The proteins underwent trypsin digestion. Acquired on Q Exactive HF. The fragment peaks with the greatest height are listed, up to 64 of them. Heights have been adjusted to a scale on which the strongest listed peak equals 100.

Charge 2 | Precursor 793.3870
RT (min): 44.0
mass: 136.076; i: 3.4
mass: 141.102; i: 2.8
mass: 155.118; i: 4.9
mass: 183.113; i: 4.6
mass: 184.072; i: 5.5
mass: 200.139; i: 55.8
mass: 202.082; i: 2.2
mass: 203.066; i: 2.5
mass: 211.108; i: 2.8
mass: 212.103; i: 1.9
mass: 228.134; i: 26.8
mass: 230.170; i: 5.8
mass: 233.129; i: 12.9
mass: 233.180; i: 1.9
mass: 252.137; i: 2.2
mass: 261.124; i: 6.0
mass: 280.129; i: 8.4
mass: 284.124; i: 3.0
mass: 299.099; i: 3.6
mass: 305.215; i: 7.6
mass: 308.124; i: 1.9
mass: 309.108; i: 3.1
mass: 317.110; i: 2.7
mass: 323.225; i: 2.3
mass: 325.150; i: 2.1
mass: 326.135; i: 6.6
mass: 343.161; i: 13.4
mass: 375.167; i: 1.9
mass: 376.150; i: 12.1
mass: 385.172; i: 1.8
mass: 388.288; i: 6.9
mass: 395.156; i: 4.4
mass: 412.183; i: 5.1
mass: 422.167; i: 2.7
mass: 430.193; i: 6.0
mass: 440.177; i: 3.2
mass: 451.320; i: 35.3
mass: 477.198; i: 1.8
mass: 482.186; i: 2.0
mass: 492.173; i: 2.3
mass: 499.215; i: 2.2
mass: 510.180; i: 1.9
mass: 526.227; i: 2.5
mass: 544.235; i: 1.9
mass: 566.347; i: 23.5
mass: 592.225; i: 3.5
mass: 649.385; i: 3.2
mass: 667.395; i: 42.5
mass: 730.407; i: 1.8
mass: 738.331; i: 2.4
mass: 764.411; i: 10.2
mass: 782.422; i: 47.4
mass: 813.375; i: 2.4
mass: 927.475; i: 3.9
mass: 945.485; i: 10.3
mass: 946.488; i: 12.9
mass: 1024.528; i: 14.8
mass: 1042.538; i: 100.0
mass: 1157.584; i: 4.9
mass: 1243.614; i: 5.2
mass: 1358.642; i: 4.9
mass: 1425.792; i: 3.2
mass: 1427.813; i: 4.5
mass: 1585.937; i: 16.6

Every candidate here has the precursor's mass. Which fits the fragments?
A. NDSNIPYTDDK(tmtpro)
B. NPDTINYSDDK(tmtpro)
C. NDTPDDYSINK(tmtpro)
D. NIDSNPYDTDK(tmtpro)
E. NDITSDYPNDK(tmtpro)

Candidate D: NIDSNPYDTDK(tmtpro). Series b and y, matched ions: 7 for A, 3 for B, 1 for C, 12 for D and 4 for E.

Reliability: high, 99%
Fragment ions: 136.076 is imm Y; 184.072 is internal-SN-H2O; 200.139 is a2; 202.082 is internal-SN; 203.066 is internal-DS; 211.108 is b2-NH3; 212.103 is internal-NP; 228.134 is b2; 233.129 is internal-PY-CO; 261.124 is internal-PY; 299.099 is internal-DSN-H2O; 305.215 is intact tag; 317.110 is internal-DSN; 325.150 is b3-H2O; 326.135 is b3-NH3; 343.161 is b3; 375.167 is internal-NPY; 376.150 is internal-PYD; 412.183 is b4-H2O; 430.193 is b4; 451.320 is y1; 477.198 is internal-PYDT; 526.227 is b5-H2O; 544.235 is b5; 566.347 is y2; 592.225 is internal-PYDTD; 649.385 is y3-H2O; 667.395 is y3; 764.411 is y4-H2O; 782.422 is y4; 927.475 is y5-H2O; 945.485 is y5; 1024.528 is y6-H2O; 1042.538 is y6; 1243.614 is y8; 1358.642 is y9